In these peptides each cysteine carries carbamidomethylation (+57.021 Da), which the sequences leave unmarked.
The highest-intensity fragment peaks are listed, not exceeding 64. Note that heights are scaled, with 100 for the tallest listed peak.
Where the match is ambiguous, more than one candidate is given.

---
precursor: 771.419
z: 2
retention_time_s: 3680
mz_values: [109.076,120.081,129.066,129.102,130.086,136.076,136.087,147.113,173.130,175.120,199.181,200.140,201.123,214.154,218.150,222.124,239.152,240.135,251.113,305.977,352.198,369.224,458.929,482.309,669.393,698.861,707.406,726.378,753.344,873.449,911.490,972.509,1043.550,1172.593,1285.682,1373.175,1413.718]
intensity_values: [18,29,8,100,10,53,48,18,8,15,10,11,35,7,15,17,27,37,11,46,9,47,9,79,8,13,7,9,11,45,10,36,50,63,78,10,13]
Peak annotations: 175.120 y1 | 369.224 y3 | 482.309 y4 | 726.378 y6 | 873.449 y7 | 972.509 y8 | 1043.550 y9 | 1172.593 y10 | 1285.682 y11 | 1413.718 y12 | 669.393 b6 | 352.198 y3-NH3 | 698.861 y12-NH3++ | 239.152 b2-H2O | 240.135 b2-NH3 | 120.081 F immonium
Matches:
1. KQIEAVFEDIPPR 0.99
Modified residues: none
Formula: C70H112N18O21
Theoretical neutral mass: 1540.8249 Da
Intensity explained: 55%
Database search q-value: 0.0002
From protein: Hydroxymethylpyrimidine/phosphomethylpyrimidine kinase (thiD, Q186F5)
Residues: 64-76
Organism: Clostridioides difficile
Neutral mass: 1540.823 Da
Residues the ladder does not order: E8-D9

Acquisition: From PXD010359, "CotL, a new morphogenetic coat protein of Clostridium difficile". organism=Clostridioides difficile 630. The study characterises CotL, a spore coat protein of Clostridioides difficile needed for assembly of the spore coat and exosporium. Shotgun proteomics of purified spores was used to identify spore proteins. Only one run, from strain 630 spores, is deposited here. The digesting enzyme was trypsin. Recorded with HCD fragmentation (instrument: Q Exactive HF).